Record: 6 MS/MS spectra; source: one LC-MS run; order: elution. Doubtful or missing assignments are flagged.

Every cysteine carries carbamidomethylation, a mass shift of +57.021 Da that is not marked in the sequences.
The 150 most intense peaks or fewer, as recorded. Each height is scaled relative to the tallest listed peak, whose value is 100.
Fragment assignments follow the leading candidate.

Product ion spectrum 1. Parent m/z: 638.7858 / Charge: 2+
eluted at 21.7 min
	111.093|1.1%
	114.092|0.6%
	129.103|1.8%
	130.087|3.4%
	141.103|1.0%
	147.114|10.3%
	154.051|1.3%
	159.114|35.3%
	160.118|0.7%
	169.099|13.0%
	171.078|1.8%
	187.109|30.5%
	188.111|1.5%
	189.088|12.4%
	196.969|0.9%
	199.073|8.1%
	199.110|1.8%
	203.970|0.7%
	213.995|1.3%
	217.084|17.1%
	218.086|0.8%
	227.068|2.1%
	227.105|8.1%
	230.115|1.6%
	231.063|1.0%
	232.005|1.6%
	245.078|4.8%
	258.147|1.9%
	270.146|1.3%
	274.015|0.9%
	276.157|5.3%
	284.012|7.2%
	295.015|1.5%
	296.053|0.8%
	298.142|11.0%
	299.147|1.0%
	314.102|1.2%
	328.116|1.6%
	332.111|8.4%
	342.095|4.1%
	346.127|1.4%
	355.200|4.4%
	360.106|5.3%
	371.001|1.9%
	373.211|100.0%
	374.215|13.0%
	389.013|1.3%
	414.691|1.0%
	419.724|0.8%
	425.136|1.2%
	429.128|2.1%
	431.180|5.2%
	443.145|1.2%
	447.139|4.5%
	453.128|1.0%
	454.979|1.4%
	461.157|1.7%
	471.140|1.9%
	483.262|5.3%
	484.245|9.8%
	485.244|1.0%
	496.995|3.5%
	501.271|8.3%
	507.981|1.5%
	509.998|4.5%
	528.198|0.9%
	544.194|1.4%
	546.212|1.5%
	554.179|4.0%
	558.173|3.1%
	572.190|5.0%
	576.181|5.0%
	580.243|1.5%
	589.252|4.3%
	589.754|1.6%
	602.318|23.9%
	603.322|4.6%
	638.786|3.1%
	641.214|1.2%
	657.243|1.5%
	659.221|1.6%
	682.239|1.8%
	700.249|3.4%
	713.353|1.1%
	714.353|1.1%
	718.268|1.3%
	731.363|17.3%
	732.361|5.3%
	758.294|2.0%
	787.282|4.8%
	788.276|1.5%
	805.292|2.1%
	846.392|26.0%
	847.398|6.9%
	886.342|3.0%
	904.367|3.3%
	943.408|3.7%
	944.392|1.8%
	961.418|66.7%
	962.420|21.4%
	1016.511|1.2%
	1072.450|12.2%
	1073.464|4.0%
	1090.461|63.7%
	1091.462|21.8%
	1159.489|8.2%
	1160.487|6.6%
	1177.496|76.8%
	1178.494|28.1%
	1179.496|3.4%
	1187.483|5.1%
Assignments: y1+ (147.114), y2+ (276.157), y3+ (373.211), y4+ (501.271), y5+ (602.318), y6+ (731.363), y7+ (846.392), y8+ (961.418), y9+ (1090.461), y10+ (1177.496), y10++ (589.252), b2+ (187.109), b4+ (431.180), b5+ (546.212), b8+ (904.367), y1-H2O+ (129.103), y1-NH3+ (130.087), y2-H2O+ (258.147), y3-H2O+ (355.200), y4-H2O+ (483.262), y4-NH3+ (484.245), y6-H2O+ (713.353), y7-H2O++ (414.691), y8-H2O+ (943.408), y8-NH3+ (944.392), y9-H2O+ (1072.450), y10-H2O+ (1159.489), y10-H2O++ (580.243), b2-H2O+ (169.099), b3-H2O+ (298.142), b5-H2O+ (528.198), b6-H2O+ (657.243), b7-H2O+ (758.294), b8-H2O+ (886.342), a2+ (159.114), parent++ (638.786), internal SE-CO (189.088), internal SE-H2O (199.073), internal PE-CO (199.110), internal SE (217.084), internal ED-H2O (227.068), internal PE (227.105), internal TQ (230.115), internal DD (231.063), internal ED (245.078), internal SED-H2O (314.102), internal DET-H2O (328.116), internal SED (332.111), internal EDD-H2O (342.095), internal DET (346.127), internal EDD (360.106), internal SEDD (447.139), internal DDET (461.157), a2+ M+1 (160.118), b2+ M+1 (188.111), internal SE M+1 (218.086), b3-H2O+ M+1 (299.147), y3+ M+1 (374.215), y4-NH3+ M+1 (485.244), y10++ M+1 (589.754), y5+ M+1 (603.322), y6+ M+1 (732.361), y7+ M+1 (847.398), y8+ M+1 (962.420), y9+ M+1 (1091.462), y10-H2O+ M+1 (1160.487), y10+ M+1 (1178.494), y10+ M+2 (1179.496)
Ranking:
1. VSEDDETQPEK - 0.99
Elemental formula: C51H81N13O25 | Bond coverage: 10 of 10 | Protein match: Sterile alpha motif domain-containing protein 15 (SAMD15, Q9P1V8) | Order taken from the database: none

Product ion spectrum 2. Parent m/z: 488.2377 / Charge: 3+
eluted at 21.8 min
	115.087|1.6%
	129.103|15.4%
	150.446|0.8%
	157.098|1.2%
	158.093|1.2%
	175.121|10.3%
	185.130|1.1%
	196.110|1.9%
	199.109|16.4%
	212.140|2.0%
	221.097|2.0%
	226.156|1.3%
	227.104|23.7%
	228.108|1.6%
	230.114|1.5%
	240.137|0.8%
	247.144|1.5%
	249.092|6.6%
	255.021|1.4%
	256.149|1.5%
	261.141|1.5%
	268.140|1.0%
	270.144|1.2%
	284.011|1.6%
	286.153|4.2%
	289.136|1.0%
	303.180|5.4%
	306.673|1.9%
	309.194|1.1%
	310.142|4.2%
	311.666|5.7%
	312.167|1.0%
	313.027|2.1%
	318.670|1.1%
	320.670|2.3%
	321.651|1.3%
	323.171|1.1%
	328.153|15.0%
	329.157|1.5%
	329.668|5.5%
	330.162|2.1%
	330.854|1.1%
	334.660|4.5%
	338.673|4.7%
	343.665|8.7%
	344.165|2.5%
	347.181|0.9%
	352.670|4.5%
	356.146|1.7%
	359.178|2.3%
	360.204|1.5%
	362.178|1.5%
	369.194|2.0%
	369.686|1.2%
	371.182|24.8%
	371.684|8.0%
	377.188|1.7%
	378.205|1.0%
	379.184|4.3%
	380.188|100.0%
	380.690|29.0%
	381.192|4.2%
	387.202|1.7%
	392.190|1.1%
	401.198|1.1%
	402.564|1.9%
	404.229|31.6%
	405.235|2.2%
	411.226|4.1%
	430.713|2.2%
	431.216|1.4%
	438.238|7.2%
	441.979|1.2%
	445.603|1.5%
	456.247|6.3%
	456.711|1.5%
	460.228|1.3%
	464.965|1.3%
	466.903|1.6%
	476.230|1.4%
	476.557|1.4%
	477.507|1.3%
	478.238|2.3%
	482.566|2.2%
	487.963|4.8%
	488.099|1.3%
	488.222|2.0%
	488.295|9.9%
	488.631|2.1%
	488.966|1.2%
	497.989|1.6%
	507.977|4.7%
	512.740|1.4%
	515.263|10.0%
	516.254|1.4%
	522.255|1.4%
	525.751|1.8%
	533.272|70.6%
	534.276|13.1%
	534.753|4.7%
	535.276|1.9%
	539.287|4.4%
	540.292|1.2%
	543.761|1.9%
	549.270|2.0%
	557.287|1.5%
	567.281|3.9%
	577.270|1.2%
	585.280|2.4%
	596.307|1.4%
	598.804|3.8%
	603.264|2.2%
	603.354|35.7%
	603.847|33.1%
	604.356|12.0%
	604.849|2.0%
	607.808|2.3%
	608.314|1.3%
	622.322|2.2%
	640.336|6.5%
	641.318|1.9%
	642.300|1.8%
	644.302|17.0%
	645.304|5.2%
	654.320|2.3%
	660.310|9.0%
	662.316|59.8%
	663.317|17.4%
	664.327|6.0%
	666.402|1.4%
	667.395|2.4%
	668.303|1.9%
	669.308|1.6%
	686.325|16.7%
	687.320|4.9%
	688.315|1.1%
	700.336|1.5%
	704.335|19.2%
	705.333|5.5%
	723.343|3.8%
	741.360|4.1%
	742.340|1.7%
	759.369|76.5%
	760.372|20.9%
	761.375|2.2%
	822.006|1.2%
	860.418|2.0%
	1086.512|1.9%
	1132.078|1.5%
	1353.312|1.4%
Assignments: y1+ (175.121), y2+ (303.180), y3+ (404.229), y4+ (533.272), y5+ (662.316), y6+ (759.369), y6++ (380.188), y7+ (860.418), y7++ (430.713), y9+ (1086.512), y9++ (543.761), y10++ (607.808), b2+ (249.092), b3+ (377.188), b6+ (704.335), b6++ (352.670), b7++ (401.198), y1-NH3+ (158.093), y2-NH3+ (286.153), y3-NH3+ (387.202), y4-H2O+ (515.263), y5-H2O+ (644.302), y6-H2O+ (741.360), y6-NH3+ (742.340), y6-H2O++ (371.182), y9-H2O++ (534.753), y10-H2O++ (598.804), b3-H2O+ (359.178), b5-CH4SO+ (539.287), b5-H2O+ (585.280), b6-CH4SO+ (640.336), b6-H2O+ (686.325), b6-H2O++ (343.665), b7-H2O++ (392.190), b8-H2O++ (456.711), a2+ (221.097), parent-CH4SO+++ (466.903), parent-NH3+++ (482.566), internal TP (199.109), internal KP (226.156), internal PE (227.104), internal TQ (230.114), internal PET-H2O (310.142), internal PET (328.153), internal PEE (356.146), internal TKPE (456.247), internal PE M+1 (228.108), internal PET M+1 (329.157), b6-H2O++ M+1 (344.165), y6-H2O++ M+1 (371.684), y6++ M+1 (380.690), y6++ M+2 (381.192), y3+ M+1 (405.235), y7++ M+1 (431.216), y4+ M+1 (534.276), y4+ M+2 (535.276), b5-CH4SO+ M+1 (540.292), y10++ M+1 (608.314), y5-H2O+ M+1 (645.304), y5+ M+1 (663.317), b6+ M+1 (705.333), y6+ M+1 (760.372), y6+ M+2 (761.375)
Ranking:
1. M[+15.9949]TKPETPEETQR - 0.99
Elemental formula: C59H99N17O24S | Bond coverage: 9 of 11 | Protein match: Sterile alpha motif domain-containing protein 15 (SAMD15, Q9P1V8) | Order taken from the database: M1-T2, P4-E5

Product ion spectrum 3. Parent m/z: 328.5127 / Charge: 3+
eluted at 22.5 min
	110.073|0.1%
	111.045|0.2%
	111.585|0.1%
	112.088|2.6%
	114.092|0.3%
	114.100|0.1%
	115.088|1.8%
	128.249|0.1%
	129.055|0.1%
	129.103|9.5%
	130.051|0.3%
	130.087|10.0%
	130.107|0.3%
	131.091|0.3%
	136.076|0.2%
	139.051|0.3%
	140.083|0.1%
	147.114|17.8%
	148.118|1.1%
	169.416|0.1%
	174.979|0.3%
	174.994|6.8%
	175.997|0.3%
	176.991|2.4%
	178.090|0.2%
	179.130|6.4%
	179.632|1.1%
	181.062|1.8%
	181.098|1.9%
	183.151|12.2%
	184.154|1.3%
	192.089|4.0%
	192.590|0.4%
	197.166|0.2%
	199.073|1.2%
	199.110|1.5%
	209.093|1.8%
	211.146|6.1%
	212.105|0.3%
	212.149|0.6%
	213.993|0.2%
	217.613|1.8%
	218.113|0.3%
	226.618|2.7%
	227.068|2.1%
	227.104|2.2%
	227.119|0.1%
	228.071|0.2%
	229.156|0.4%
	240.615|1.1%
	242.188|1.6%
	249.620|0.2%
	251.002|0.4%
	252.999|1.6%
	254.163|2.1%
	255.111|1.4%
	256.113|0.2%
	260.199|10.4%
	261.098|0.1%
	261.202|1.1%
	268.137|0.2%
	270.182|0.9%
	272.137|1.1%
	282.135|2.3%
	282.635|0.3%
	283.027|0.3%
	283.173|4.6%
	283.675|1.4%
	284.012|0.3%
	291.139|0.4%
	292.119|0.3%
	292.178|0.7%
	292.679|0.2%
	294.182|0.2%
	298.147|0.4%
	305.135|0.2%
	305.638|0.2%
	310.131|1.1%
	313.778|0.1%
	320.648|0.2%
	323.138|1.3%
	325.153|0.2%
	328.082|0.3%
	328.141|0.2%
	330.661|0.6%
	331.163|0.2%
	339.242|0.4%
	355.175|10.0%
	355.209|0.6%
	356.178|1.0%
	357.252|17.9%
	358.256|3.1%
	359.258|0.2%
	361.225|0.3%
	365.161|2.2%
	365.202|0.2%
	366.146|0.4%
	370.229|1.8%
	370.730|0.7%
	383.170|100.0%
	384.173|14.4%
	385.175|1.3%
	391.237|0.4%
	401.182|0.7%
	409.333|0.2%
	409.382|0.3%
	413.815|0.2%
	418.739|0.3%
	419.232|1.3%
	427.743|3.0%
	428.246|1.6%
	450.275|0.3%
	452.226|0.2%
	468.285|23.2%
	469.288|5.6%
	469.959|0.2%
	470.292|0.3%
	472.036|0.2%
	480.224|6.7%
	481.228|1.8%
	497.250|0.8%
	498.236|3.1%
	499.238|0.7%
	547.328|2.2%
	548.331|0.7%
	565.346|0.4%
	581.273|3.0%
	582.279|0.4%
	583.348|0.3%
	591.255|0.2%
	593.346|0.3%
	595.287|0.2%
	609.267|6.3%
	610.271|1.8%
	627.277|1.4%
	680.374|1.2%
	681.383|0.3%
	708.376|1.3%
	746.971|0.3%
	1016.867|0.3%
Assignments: y1+ (147.114), y2+ (260.199), y3+ (357.252), y3++ (179.130), y5+ (583.348), y5++ (292.178), y6++ (370.229), y7++ (427.743), b3+ (401.182), b4+ (498.236), b4++ (249.620), b5+ (627.277), y1-H2O+ (129.103), y1-NH3+ (130.087), y2-H2O+ (242.188), y3-H2O+ (339.242), y4-H2O+ (468.285), y5-H2O++ (283.173), y6-H2O++ (361.225), y7-H2O++ (418.739), y7-NH3++ (419.232), b2-H2O+ (227.068), b3-H2O+ (383.170), b3-H2O++ (192.089), b4-H2O+ (480.224), b4-H2O++ (240.615), b5-H2O+ (609.267), b5-H2O++ (305.135), internal PI-CO (183.151), internal PE-CO (199.110), internal PE-H2O (209.093), internal PI (211.146), internal PE (227.104), internal RP (254.163), internal DR (272.137), immonium R-NH3 (112.088), y1-H2O+ M+1 (130.107), y1-NH3+ M+1 (131.091), y1+ M+1 (148.118), y3++ M+1 (179.632), internal PI-CO M+1 (184.154), b3-H2O++ M+1 (192.590), internal PI M+1 (212.149), b2-H2O+ M+1 (228.071), y2+ M+1 (261.202), y5-H2O++ M+1 (283.675), y5++ M+1 (292.679), y3+ M+1 (358.256), y3+ M+2 (359.258), y6++ M+1 (370.730), b3-H2O+ M+1 (384.173), b3-H2O+ M+2 (385.175), y7++ M+1 (428.246), y4-H2O+ M+1 (469.288), y4-H2O+ M+2 (470.292), b4-H2O+ M+1 (481.228), b4+ M+1 (499.238), b5-H2O+ M+1 (610.271)
Ranking:
1. EDRPEPIK - 0.99
Elemental formula: C42H70N12O15 | Bond coverage: 7 of 7 | Protein match: Sterile alpha motif domain-containing protein 15 (SAMD15, Q9P1V8) | Order taken from the database: none

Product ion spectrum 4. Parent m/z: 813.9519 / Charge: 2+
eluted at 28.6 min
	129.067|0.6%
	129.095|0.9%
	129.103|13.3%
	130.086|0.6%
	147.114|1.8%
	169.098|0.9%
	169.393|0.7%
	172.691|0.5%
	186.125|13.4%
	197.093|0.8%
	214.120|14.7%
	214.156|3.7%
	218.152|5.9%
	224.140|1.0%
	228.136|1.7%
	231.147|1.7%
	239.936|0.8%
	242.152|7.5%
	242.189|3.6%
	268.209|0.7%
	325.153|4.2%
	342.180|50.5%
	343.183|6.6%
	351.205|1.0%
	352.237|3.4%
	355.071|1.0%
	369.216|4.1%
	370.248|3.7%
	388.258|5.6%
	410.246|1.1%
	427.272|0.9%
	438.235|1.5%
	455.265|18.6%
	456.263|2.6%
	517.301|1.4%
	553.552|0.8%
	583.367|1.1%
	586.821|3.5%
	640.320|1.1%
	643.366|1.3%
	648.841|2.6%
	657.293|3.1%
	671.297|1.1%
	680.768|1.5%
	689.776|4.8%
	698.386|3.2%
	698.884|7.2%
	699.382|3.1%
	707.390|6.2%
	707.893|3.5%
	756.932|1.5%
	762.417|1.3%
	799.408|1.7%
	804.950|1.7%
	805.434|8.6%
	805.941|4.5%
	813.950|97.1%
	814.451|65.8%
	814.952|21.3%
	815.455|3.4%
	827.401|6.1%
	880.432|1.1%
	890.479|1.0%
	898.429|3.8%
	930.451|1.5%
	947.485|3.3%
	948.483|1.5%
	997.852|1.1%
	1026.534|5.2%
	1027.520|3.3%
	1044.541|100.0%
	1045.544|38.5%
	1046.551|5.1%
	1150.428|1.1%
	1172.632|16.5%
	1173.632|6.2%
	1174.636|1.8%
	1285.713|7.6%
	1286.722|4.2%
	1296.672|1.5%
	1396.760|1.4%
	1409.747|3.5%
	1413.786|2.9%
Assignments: y1+ (147.114), y2+ (218.152), y4+ (388.258), y5+ (517.301), y10+ (947.485), y11+ (1044.541), y12+ (1172.632), y12++ (586.821), y13+ (1285.713), y13++ (643.366), y14+ (1413.786), y14++ (707.390), y15++ (756.932), b2+ (214.120), b3+ (342.180), b4+ (455.265), b5+ (583.367), b13+ (1296.672), b13++ (648.841), b14+ (1409.747), y1-H2O+ (129.103), y1-NH3+ (130.086), y4-H2O+ (370.248), y10-NH3+ (930.451), y11-H2O+ (1026.534), y11-NH3+ (1027.520), y14-NH3+ (1396.760), y14-H2O++ (698.386), y14-NH3++ (698.884), b2-NH3+ (197.093), b3-NH3+ (325.153), b4-NH3+ (438.235), b13-NH3++ (640.320), a2+ (186.125), a4+ (427.272), parent-H2O++ (804.950), parent-NH3++ (805.434), parent++ (813.950), internal QL-CO (214.156), internal VQ (228.136), internal QL (242.152), internal LK (242.189), b3+ M+1 (343.183), y14-NH3++ M+1 (699.382), y14++ M+1 (707.893), parent-NH3++ M+1 (805.941), parent++ M+1 (814.451), parent++ M+2 (814.952), parent++ M+3 (815.455), y10+ M+1 (948.483), y11+ M+1 (1045.544), y11+ M+2 (1046.551), y12+ M+1 (1173.632), y12+ M+2 (1174.636), y13+ M+1 (1286.722)
Ranking:
1. NVQLKPGGTSQEGIAK - 0.99
Elemental formula: C69H119N21O24 | Bond coverage: 11 of 15 | Protein match: Sterile alpha motif domain-containing protein 15 (SAMD15, Q9P1V8) | Order taken from the database: G7-Q11

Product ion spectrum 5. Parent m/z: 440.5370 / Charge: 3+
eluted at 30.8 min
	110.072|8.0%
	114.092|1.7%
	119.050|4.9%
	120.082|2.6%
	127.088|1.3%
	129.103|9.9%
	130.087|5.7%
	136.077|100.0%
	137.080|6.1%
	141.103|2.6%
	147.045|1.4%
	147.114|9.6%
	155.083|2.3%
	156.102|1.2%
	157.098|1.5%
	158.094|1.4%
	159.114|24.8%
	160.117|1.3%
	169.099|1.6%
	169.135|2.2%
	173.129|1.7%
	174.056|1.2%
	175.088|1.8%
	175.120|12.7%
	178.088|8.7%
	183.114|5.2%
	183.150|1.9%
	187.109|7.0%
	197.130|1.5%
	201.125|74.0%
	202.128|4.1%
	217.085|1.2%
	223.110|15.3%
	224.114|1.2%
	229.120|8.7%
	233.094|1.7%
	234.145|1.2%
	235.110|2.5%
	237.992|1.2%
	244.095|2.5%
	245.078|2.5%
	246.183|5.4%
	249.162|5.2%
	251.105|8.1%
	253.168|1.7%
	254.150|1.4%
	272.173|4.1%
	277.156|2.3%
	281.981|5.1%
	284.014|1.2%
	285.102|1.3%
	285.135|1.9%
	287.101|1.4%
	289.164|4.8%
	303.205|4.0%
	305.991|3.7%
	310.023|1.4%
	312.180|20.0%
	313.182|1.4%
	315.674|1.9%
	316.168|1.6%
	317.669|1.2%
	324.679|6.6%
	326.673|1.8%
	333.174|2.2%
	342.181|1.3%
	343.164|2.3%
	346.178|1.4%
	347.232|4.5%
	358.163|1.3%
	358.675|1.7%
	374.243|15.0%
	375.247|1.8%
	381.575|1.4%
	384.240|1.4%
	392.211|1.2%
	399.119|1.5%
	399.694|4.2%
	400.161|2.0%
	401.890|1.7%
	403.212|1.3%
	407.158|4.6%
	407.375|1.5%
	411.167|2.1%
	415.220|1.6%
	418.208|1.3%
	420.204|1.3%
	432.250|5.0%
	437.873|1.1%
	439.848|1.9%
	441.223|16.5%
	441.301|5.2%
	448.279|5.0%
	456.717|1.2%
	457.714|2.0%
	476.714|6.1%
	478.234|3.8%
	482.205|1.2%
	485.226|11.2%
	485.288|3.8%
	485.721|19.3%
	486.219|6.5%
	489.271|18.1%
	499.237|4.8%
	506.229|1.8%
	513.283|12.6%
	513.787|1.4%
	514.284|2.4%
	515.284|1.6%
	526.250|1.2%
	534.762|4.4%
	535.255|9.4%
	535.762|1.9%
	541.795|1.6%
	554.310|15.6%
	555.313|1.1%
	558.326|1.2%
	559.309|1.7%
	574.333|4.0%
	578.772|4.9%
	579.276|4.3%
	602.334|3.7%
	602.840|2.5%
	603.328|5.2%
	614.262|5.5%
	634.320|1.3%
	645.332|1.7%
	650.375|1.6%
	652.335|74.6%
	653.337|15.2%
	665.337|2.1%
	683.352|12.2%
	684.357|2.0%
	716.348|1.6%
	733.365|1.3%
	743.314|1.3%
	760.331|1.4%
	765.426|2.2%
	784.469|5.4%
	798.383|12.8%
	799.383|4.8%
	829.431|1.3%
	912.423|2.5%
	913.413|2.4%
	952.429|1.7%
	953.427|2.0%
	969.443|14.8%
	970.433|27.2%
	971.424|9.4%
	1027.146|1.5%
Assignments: y1+ (175.120), y2+ (312.180), y4+ (554.310), y5+ (683.352), y5++ (342.181), y6+ (798.383), y6++ (399.694), y7+ (913.413), y8+ (970.433), y8++ (485.721), y9++ (535.255), y10++ (578.772), b2+ (251.105), y1-NH3+ (158.094), y5-H2O+ (665.337), y5-H2O++ (333.174), y8-H2O+ (952.429), y8-H2O++ (476.714), y9-H2O++ (526.250), b2-H2O+ (233.094), a2+ (223.110), internal DEL (358.163), immonium H (110.072), immonium Y (136.077), immonium Y M+1 (137.080), a2+ M+1 (224.114), y2+ M+1 (313.182), y8++ M+1 (486.219), y4+ M+1 (555.313), y10++ M+1 (579.276), y5+ M+1 (684.357), y6+ M+1 (799.383), y8-H2O+ M+1 (953.427)
Ranking:
1. YSVGN[+0.9840]DELEHR - 0.99
Elemental formula: C55H82N16O22 | Bond coverage: 9 of 10 | Protein match: Sterile alpha motif domain-containing protein 15 (SAMD15, Q9P1V8) | Order taken from the database: L8-E9

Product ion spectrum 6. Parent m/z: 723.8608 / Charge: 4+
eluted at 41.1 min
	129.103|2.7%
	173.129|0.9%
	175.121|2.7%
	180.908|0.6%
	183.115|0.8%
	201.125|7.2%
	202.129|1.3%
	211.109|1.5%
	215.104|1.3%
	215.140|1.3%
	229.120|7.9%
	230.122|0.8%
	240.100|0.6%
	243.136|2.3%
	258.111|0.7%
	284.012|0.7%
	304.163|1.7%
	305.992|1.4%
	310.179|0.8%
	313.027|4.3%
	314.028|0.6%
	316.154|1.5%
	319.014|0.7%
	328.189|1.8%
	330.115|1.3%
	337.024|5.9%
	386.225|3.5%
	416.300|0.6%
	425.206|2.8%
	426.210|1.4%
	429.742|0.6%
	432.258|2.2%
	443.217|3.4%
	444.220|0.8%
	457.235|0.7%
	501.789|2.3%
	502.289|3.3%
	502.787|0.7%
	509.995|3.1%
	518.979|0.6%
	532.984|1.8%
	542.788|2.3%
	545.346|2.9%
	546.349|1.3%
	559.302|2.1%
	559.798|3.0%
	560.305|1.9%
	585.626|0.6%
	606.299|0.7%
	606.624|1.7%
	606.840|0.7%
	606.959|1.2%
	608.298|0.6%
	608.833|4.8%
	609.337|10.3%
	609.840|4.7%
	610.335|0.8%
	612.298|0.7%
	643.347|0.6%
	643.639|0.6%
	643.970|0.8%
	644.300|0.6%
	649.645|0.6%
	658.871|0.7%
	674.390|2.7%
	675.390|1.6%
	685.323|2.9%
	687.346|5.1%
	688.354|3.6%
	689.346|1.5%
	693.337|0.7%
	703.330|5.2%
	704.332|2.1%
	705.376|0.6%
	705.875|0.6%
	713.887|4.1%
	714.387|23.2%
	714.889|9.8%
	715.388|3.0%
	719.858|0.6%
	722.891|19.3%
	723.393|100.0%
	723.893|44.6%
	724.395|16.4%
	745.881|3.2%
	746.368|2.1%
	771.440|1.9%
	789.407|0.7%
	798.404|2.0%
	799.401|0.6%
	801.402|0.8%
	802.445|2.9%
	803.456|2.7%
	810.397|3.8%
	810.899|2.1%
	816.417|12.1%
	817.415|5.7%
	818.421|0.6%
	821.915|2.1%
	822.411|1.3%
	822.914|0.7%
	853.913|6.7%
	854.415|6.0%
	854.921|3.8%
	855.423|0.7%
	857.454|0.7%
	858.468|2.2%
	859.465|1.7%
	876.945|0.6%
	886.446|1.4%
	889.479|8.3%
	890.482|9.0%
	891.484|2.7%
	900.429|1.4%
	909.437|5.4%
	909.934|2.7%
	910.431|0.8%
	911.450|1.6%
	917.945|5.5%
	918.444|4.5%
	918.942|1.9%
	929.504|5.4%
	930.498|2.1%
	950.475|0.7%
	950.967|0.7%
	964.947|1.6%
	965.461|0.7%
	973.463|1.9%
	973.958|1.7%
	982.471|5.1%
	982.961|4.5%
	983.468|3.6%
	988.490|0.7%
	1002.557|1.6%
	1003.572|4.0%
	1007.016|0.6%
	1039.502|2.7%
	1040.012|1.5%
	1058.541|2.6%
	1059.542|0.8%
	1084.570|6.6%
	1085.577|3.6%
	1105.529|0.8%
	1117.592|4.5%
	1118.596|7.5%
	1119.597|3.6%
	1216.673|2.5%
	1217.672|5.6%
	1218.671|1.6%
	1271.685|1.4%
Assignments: y3+ (416.300), y4+ (545.346), y5+ (674.390), y6+ (771.440), y6++ (386.225), y7+ (858.468), y7++ (429.742), y9+ (1084.570), y9++ (542.788), y10++ (606.840), y12++ (745.881), y13++ (810.397), y14++ (853.913), y15++ (917.945), y15+++ (612.298), y16++ (982.471), b6+ (703.330), b7+ (816.417), b8+ (929.504), b9+ (1058.541), y1-H2O+ (129.103), y13-H2O++ (801.402), y14-CH4SO++ (821.915), y15-NH3++ (909.437), y16-H2O++ (973.463), b6-H2O+ (685.323), b7-H2O+ (798.404), y4+ M+1 (546.349), y5+ M+1 (675.390), b6+ M+1 (704.332), b7-H2O+ M+1 (799.401), y13++ M+1 (810.899), b7+ M+1 (817.415), b7+ M+2 (818.421), y14-CH4SO++ M+1 (822.411), y14-CH4SO++ M+2 (822.914), y14++ M+1 (854.415), y14++ M+2 (854.921), y14++ M+3 (855.423), y7+ M+1 (859.465), y15-NH3++ M+1 (909.934), y15-NH3++ M+2 (910.431), y15++ M+1 (918.444), y15++ M+2 (918.942), y16-H2O++ M+1 (973.958), b9+ M+1 (1059.542), y9+ M+1 (1085.577)
Ranking:
1. KTNEETILEQSEMM[+15.9949]KPESPEEIRK - 0.60
2. KTNEETILEQSEM[+15.9949]MKPESPEEIRK - 0.35
These differ only in where the modification sits.
Protein match: Sterile alpha motif domain-containing protein 15 (SAMD15, Q9P1V8)
Likely also present: EVVDLSQELKER (2+, m/z 722.89): y1+ (175.121), b2+ (229.120), y2+ (304.163), b3+ (328.189), y3+ (432.258), b4+ (443.217), y6+ (802.445), y7+ (889.479), y9+ (1117.592)

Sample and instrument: Sample: Homo sapiens. The digesting enzyme was trypsin. Fragmented by HCD.